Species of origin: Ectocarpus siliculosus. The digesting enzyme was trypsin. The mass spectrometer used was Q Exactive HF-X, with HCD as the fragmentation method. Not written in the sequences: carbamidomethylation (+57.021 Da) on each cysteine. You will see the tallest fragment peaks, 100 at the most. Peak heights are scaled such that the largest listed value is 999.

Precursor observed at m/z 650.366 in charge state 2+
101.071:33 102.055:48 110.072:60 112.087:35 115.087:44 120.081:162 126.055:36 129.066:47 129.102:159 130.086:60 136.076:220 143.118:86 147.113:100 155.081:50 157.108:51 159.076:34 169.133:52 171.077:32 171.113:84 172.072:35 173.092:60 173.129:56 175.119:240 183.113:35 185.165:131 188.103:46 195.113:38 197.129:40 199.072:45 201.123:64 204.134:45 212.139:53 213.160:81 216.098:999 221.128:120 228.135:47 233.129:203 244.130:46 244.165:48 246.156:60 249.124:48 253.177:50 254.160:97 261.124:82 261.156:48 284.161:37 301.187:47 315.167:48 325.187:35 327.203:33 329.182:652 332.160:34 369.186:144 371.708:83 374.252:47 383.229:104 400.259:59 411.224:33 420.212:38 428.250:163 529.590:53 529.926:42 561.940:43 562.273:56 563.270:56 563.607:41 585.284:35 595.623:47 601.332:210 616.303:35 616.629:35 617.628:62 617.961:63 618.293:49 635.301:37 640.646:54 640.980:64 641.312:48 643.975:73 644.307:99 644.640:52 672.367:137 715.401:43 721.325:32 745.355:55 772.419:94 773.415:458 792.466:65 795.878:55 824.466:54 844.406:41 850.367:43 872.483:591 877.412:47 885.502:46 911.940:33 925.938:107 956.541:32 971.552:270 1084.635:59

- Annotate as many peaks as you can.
  175.119 is y1, 601.332 is y5, 672.367 is y6, 773.415 is y7, 872.483 is y8, 971.552 is y9, 1084.635 is y10, 216.098 is b2, 329.182 is b3, 428.250 is b4, 157.108 is y1-H2O, 199.072 is b2-NH3, 411.224 is b4-NH3, 188.103 is a2, 301.187 is a3, 155.081 is TA-H2O internal, 169.133 is PV-CO internal, 173.092 is TA internal, 173.129 is VT-CO internal, 183.113 is VT-H2O internal, 185.165 is LV-CO internal, 197.129 is PV internal, 201.123 is VT internal, 213.160 is LV internal, 228.135 is NL internal, 327.203 is NLV internal, 102.055 is imm E, 112.087 is imm R-NH3

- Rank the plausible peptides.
  TNLVVTAPVTER
Estimated probability: 0.99

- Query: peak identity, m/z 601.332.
  m/z 601.332 corresponds to y5, i.e. the last 5 residues (PVTER), charge 1+.